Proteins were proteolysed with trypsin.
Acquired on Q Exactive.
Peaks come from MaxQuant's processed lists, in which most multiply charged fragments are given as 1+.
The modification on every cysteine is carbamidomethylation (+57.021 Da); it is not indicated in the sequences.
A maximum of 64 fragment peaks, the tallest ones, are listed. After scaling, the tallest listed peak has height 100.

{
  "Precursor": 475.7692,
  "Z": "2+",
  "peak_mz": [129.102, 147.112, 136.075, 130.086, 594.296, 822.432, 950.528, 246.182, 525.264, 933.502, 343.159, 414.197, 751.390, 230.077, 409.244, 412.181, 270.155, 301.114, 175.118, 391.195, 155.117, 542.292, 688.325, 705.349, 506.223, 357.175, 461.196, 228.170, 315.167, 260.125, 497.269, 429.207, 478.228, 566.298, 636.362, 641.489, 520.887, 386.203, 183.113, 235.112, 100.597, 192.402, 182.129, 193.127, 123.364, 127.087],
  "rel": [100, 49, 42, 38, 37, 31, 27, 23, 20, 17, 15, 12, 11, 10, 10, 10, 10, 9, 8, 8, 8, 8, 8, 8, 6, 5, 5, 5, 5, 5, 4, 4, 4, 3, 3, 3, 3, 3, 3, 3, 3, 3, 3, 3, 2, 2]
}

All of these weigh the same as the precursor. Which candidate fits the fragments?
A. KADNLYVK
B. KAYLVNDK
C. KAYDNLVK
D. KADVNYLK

Candidate A. Matches (b and y ions) = 10 for A, 3 for B, 6 for C and 5 for D.

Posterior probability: 99%
Ions assigned: 129.10 -> y1-18, 147.11 -> y1, 136.08 -> imm Y, 130.09 -> y1-17, 822.43 -> y7, 950.53 -> precursor, 246.18 -> y2, 525.26 -> b5-17, 343.16 -> int(DNL), 414.20 -> int(ADNL), 751.39 -> y6, 230.08 -> int(DN), 409.24 -> y3, 412.18 -> b4-17, 301.11 -> int(ADN), 391.20 -> int(NLY), 542.29 -> b5, 688.33 -> b6-17, 705.35 -> b6, 506.22 -> int(DNLY), 228.17 -> y2-18, 315.17 -> b3, 429.21 -> b4, 636.36 -> y5, 183.11 -> b2-17, 182.13 -> b2-18